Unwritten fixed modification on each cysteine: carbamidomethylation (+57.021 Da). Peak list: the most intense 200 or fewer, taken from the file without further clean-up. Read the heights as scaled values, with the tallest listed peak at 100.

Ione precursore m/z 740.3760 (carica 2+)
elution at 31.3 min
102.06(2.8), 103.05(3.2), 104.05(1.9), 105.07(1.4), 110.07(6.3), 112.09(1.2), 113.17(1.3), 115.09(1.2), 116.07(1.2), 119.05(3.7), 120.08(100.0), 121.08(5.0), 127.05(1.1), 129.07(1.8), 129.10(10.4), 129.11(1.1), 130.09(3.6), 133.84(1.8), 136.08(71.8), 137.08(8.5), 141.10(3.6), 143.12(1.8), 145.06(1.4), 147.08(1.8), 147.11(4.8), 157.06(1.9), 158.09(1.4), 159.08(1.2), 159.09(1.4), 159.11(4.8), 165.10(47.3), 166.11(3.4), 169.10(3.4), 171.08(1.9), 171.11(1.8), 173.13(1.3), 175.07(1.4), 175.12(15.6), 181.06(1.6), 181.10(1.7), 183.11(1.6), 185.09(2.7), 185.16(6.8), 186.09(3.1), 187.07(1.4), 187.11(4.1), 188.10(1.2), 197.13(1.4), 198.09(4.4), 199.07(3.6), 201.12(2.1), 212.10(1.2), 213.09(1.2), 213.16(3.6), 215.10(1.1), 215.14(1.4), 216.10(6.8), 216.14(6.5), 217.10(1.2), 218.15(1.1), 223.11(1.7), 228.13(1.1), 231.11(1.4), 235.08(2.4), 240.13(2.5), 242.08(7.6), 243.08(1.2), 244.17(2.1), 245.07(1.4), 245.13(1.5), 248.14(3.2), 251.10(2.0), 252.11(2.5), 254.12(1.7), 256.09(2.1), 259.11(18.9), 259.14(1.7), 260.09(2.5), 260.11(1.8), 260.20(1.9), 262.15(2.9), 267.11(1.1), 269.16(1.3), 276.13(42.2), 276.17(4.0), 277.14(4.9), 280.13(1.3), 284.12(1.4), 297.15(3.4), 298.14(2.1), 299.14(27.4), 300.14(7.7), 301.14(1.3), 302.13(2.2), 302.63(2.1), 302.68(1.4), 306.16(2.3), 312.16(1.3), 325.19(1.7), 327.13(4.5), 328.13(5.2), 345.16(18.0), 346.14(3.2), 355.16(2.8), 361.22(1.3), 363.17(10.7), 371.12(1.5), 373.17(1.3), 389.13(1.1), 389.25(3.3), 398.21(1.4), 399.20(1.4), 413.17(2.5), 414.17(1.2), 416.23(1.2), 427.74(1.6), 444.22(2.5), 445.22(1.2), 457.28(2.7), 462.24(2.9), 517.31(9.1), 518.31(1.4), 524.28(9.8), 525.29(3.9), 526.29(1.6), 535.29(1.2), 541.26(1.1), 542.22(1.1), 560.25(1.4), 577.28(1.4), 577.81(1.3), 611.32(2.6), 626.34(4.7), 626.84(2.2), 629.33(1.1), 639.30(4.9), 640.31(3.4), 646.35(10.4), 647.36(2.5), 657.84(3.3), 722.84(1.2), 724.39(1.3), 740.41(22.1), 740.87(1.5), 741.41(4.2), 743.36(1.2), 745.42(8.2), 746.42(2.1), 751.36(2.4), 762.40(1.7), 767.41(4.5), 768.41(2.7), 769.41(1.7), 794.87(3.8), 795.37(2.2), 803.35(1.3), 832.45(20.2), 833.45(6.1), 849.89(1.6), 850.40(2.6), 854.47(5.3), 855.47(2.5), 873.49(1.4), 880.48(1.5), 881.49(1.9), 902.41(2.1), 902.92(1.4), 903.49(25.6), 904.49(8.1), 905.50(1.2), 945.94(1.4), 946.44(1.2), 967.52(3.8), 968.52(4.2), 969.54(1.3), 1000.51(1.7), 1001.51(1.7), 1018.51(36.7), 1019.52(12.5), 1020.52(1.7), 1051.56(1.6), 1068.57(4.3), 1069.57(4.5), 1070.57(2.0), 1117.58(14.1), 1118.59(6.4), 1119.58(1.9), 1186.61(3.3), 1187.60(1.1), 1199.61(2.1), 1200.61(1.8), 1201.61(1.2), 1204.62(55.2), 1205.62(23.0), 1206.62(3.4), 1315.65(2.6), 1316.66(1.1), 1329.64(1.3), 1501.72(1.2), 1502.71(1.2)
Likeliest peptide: FQSVDASVEQLTR
How sure: 99%
Theoretical neutral mass: 1478.7365 Da; Matched intensity: 52%; Backbone bonds with an ion: 11 of 12; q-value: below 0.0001; Protein: Glycogen [starch] synthase (EmuJ_001029800, A0A068YCT3); Location: 570-582; Species: Echinococcus multilocularis; Measured neutral mass: 1478.737 Da
Explained peaks: 102.06 is immonium E, 112.09 is immonium R-NH3, 120.08 is immonium F, 121.08 is immonium F isotope, 129.11 is immonium R, 158.09 is y1-NH3, 159.08 is AS internal, 159.11 is SV-CO internal, 169.10 is SV-H2O internal, 175.12 is y1, 187.07 is DA internal, 187.11 is SV internal, 188.10 is QS-CO internal, 197.13 is LT-H2O internal, 198.09 is QS-H2O internal, 215.10 is VD internal, 215.14 is LT internal, 216.10 is QS internal, 217.10 is QS internal isotope, 248.14 is a2, 259.11 is b2-NH3, 259.14 is y2-NH3, 260.11 is b2-NH3 isotope, 276.13 is b2, 276.17 is y2, 277.14 is b2 isotope, 284.12 is SVD-H2O internal, 302.13 is SVD internal, 345.16 is b3-H2O, 346.14 is b3-NH3, 363.17 is b3, 373.17 is SVDA internal, 389.25 is y3, 444.22 is b4-H2O, 462.24 is b4, 517.31 is y4, 518.31 is y4 isotope, 629.33 is y5-NH3, 646.35 is y5, 647.36 is y5 isotope, 745.42 is y6, 746.42 is y6 isotope, 832.45 is y7, 833.45 is y7 isotope, 903.49 is y8, 904.49 is y8 isotope, 905.50 is y8 2nd isotope, 1000.51 is y9-H2O, 1018.51 is y9, 1019.52 is y9 isotope, 1020.52 is y9 2nd isotope, 1117.58 is y10, 1118.59 is y10 isotope, 1186.61 is y11-H2O, 1204.62 is y11, 1205.62 is y11 isotope, 1206.62 is y11 2nd isotope, 1315.65 is y12-NH3, 1316.66 is y12-NH3 isotope

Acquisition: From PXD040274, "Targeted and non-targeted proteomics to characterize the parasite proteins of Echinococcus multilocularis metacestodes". Sample species: Echinococcus multilocularis. The sample: material: metacestode vesicle tissue; method: nanoLC C18, Q Exactive, data-dependent label-free. The peptides result from digestion with trypsin. The data were collected using HCD fragmentation.